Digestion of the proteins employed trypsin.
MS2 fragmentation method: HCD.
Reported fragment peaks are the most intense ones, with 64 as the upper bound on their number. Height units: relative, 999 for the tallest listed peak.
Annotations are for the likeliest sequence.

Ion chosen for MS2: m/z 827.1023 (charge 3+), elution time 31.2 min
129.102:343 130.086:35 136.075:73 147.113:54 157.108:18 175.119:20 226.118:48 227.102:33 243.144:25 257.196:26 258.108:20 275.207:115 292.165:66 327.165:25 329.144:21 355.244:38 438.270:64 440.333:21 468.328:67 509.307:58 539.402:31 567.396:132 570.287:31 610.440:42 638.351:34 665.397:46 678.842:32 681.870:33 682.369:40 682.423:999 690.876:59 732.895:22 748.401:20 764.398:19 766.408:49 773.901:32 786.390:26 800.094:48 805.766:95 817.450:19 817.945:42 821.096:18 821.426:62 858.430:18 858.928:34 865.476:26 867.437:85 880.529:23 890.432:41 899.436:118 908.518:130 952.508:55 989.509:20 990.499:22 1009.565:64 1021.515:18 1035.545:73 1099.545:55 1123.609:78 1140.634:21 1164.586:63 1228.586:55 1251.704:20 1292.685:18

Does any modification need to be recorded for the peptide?
Yes, modified as follows: oxidation on M13.

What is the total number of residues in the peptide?
Its length is 21 residues.

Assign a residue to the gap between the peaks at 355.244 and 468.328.
The distance between the peaks is 113.084, which fits the residue mass of leucine or isoleucine (L/I), 113.084.

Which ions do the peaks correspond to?
147.113 [y1 +K]; 275.207 [y2 +K]; 438.270 [y3 +Y]; 509.307 [y4 +A]; 638.351 [y5 +E]; 766.408 [y6 +Q]; 865.476 [y7 +V]; 952.508 [y8 +S]; 1099.545 [y9 +M[+15.9949]]; 1228.586 [y10 +E]; 678.842 [y11(2+) +K]; 786.390 [y13(2+) +TN]; 899.436 [y15(2+) +PE]; 355.244 [b3 +RVV]; 468.328 [b4 +I]; 567.396 [b5 +V]; 682.423 [b6 +D]; 908.518 [b8 +PE]; 1009.565 [b9 +T]; 1123.609 [b10 +N]; 1251.704 [b11 +K]; 690.876 [b12(2+) +E]; 764.398 [b13(2+) +M[+15.9949]]; 1021.515 [b18(2+)]; 129.102 [y1-18]; 130.086 [y1-17]; 257.196 [y2-18]; 748.401 [y6-18]; 1035.545 [y9-64]; 1164.586 [y10-64]; 1292.685 [y11-64]; 867.437 [y15-64(2+)]; 890.432 [y15-18(2+)]; 665.397 [b6-17]; 681.870 [b12-18(2+)]; 682.369 [b12-17(2+)]; 440.333 [a4]; 539.402 [a5]; 880.529 [a8]; 805.766 [precursor-64(3+)]; 821.096 [precursor-18(3+)]; 821.426 [precursor-17(3+)]; 227.102 [internal PE]; 243.144 [internal NK]; 258.108 [internal QE]; 292.165 [internal YK]; 329.144 [internal QEA]; 570.287 [internal PETNK]; 136.075 [immonium Y]

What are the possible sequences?
RVVIVDPETNKEM[+15.9949]SVQEAYKK (0.99)

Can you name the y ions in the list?
y1, y2, y3, y4, y5, y6, y7, y8, y9, y10, y11, y13 and y15.

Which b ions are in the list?
b3, b4, b5, b6, b8, b9, b10, b11, b12, b13 and b18.